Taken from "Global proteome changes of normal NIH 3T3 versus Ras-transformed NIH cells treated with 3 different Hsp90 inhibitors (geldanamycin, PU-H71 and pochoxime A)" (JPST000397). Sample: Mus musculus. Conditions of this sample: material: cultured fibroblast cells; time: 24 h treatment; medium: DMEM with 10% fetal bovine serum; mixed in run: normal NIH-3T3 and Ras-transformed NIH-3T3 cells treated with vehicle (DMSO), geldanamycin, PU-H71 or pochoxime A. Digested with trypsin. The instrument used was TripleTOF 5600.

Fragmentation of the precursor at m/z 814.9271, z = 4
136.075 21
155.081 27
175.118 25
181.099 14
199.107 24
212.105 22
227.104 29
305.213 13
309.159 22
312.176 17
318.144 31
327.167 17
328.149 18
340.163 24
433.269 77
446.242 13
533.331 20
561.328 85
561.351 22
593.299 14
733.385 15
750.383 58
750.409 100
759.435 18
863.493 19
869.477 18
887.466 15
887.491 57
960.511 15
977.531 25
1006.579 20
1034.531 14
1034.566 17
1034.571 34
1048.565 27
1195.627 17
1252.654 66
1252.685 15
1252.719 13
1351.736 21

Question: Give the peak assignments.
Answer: 175.118 (y1), 312.176 (y2), 750.409 (y6), 863.493 (y7), 977.531 (y8), 1048.565 (y9), 1195.627 (y10), 1252.654 (y11), 1351.736 (y12), 433.269 (b1), 561.328 (b2), 759.435 (b4), 887.491 (b5), 1034.566 (b6), 733.385 (y6-NH3), 960.511 (y8-NH3), 869.477 (b5-H2O), 533.331 (a2), 155.081 (internal PG), 181.099 (internal PT-H2O), 199.107 (internal PT), 212.105 (internal NP), 227.104 (internal PE), 309.159 (internal QPT-H2O), 318.144 (internal PGY), 327.167 (internal QPT), 328.149 (internal PET), 340.163 (internal PNQ), 446.242 (internal FANL), 136.075 (Imm-Y), 305.213 (whole tag)

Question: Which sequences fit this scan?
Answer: {"[iTRAQ8plex]-QQPTQFINPETPGYVGFANLPNQVHR": "very high, 99%"}